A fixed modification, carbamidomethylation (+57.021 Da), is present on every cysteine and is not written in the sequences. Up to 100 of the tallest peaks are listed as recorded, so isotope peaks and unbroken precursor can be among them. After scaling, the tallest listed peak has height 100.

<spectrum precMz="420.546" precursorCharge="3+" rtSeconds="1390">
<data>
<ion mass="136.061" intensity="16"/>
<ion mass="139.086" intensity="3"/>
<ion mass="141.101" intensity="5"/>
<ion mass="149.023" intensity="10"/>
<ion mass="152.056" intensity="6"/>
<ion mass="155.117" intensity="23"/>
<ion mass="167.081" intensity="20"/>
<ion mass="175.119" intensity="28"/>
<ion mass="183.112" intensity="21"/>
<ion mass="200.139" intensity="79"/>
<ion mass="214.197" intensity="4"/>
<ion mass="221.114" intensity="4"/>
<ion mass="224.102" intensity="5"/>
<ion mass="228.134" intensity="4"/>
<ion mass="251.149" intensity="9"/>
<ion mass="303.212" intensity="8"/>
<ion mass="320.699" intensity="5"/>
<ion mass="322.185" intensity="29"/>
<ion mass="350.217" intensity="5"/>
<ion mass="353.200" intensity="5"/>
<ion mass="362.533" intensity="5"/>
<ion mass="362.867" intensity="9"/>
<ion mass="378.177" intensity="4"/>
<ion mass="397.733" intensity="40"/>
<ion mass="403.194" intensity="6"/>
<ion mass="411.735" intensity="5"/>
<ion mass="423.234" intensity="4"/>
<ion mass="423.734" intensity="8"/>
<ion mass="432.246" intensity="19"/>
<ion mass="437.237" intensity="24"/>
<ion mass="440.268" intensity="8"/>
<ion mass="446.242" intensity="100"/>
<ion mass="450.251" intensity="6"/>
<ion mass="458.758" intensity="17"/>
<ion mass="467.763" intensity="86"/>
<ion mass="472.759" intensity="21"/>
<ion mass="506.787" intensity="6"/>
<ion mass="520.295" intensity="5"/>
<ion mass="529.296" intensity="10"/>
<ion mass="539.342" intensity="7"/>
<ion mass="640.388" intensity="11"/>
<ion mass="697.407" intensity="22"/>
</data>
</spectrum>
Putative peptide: NIAS(ph)PGTVHKR
Est. probability: 99%
Mods: phosphorylation on S4
Calculated mass: 1258.6183 Da
Cleavages seen: 8 of 10
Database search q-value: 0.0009
Source protein: SNF-related serine/threonine-protein kinase (SNRK, Q9NRH2)
Location: 515-525
Protein's organism: Homo sapiens
Termini: one end was not made by the enzyme
Labelled peaks: 467.76: y9-98^2; 200.14: a2; 397.73: y7^2; 175.12: y1; 697.41: y6; 432.25: y8-98^2; 640.39: y5; 303.21: y2; 440.27: y3; 539.34: y4; 320.70: y5^2; 228.13: b2

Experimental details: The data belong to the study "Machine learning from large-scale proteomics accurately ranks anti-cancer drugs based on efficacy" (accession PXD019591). Species of origin: Homo sapiens. Experimental condition: material: cancer cell line. Protein digestion was performed with trypsin. Measured on Q Exactive Plus.